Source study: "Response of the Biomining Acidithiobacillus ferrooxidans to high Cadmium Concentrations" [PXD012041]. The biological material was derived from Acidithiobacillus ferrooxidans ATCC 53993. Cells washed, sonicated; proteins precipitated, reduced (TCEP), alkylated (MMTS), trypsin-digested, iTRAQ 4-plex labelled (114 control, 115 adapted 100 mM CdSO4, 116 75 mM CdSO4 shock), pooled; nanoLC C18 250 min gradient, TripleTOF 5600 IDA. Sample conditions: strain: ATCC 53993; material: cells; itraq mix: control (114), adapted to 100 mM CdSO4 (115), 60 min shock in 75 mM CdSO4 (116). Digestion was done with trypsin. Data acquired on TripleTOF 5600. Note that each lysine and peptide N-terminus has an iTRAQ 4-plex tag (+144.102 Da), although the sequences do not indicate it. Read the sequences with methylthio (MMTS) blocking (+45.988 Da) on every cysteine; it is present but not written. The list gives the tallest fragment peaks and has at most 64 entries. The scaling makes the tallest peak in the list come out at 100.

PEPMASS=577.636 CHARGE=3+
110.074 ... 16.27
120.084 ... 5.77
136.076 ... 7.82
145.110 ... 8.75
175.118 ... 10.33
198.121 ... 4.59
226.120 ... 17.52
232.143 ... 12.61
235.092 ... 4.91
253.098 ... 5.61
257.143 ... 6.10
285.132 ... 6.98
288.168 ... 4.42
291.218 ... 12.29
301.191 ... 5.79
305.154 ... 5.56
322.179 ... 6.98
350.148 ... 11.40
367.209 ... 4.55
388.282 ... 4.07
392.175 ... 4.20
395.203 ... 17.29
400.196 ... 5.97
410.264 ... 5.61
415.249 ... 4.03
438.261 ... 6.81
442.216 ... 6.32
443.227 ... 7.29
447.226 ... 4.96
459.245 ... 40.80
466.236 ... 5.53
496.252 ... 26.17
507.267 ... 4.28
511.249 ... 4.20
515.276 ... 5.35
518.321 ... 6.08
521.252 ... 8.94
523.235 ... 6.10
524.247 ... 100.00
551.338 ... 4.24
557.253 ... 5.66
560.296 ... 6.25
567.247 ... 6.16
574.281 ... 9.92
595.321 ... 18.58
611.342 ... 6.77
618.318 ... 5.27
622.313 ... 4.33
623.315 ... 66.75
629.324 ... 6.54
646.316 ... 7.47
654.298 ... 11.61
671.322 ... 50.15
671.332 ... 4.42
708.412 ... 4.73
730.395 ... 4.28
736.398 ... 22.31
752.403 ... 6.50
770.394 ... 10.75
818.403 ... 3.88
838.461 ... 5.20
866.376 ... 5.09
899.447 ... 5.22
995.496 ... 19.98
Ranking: {"SYEVIPQVPDHFR": "99%"}
Modifications: only the fixed ones
Formula: C77[13C]3H119N20[15N]O22
Theoretical neutral mass: 1729.8910 Da
Share of listed intensity explained: 64%
Bond coverage: 10 of 12
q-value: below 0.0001
Protein's organism: Acidithiobacillus ferrooxidans
Measured neutral mass: 1729.886 Da
Assigned peaks:
  175.118 y1
  459.245 y3
  574.281 y4
  671.322 y5
  770.394 y6
  995.496 y8
  232.143 b1
  395.203 b2
  524.247 b3
  623.315 b4
  736.398 b5
  442.216 y3-17
  557.253 y4-17
  654.298 y5-17
  595.321 y10-18(2+)
  367.209 a2
  496.252 a3
  285.132 int(HF)
  110.074 imm. H
  136.076 imm. Y
  145.110 whole tag